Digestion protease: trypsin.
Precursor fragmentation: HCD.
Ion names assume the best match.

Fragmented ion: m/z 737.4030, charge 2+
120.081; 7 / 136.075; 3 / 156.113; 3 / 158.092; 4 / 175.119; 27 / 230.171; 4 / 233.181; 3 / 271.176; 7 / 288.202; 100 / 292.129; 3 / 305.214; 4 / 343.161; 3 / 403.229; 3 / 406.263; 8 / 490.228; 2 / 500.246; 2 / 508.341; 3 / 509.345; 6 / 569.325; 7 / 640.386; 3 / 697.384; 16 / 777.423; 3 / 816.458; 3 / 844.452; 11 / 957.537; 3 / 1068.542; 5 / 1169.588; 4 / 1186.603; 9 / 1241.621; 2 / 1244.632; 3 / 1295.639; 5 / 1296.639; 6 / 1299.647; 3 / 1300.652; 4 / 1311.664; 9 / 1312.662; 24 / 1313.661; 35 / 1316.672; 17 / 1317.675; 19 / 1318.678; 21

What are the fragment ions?
120.08 [imm. F], 136.08 [imm. Y], 158.09 [y1-NH3], 175.12 [y1], 271.18 [y2-NH3], 288.20 [y2], 292.13 [YQ internal], 305.21 [intact tag], 343.16 [LND internal], 403.23 [y3], 406.26 [b1], 490.23 [FLND internal], 500.25 [y4-NH3], 569.33 [b2], 697.38 [b3], 777.42 [y6], 816.46 [a4], 844.45 [b4], 957.54 [b5], 1068.54 [y8], 1169.59 [b7-NH3], 1186.60 [b7]

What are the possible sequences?
[+304.2071]-TYQFLNDIR (confidence 99%)

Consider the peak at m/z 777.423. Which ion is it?
The ion observed at m/z 777.423 is y6. It represents the last 6 residues (FLNDIR), charge 1+.

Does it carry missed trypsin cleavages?
There are none.

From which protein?
Ribosomal RNA processing protein 36 homolog (RRP36, Q96EU6), residues 137 to 145.

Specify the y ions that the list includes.
y1, y2, y3, y6 and y8.